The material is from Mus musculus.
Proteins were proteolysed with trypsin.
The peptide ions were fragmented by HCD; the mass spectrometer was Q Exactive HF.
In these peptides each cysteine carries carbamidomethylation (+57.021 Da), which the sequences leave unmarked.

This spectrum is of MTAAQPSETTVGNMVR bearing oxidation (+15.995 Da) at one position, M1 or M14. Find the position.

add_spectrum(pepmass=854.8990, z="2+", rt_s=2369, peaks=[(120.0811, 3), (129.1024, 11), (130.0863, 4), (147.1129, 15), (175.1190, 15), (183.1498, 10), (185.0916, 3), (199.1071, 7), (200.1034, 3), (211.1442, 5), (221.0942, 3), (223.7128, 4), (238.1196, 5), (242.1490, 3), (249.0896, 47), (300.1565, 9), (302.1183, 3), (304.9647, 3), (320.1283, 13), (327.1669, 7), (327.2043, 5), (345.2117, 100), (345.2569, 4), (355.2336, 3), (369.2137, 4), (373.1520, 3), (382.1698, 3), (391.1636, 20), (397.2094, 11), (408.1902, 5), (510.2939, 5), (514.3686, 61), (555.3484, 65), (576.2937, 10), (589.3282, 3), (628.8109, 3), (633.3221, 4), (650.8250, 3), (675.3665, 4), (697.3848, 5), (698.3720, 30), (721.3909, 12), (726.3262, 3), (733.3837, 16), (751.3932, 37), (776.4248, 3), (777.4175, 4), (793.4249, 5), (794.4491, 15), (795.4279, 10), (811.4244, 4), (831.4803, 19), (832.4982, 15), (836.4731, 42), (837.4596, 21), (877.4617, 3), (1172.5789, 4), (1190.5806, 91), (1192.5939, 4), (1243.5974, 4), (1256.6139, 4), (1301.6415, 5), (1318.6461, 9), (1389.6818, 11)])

The modification sits at M1, so the peptide is M(ox)TAAQPSETTVGNMVR. The fragment evidence, b2 at 249.0896, b4 at 391.1636 and y11 at 1190.5806, agrees with M1 but not with M14.

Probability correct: 99%
Fragment assignments:
175.1190  y1
576.2937  y5
675.3665  y6
877.4617  y8
1190.5806  y11
1318.6461  y12
1389.6818  y13
249.0896  b2
320.1283  b3
391.1636  b4
1172.5789  y11-H2O
650.8250  y12-H2O++
185.0916  b2-CH4SO
302.1183  b3-H2O
327.1669  b4-CH4SO
373.1520  b4-H2O
221.0942  a2